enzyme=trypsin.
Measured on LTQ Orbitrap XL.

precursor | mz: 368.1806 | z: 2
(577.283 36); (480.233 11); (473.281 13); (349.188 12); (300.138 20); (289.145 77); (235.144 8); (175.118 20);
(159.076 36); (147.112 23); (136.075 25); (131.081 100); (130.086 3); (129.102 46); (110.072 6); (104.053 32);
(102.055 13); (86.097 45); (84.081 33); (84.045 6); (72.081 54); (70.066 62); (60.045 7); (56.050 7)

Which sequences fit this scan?
SAPMAMK
ID confidence: 95%

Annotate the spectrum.
147.112  y1
349.188  y3
480.233  y4
577.283  y5
289.145  y5²⁺
159.076  b2
129.102  y1-H2O
130.086  y1-NH3
60.045  a1
131.081  a2
300.138  internal-APM
70.066  imm P
84.081  imm K-NH3
104.053  imm M

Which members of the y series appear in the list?
y1, y3, y4 and y5.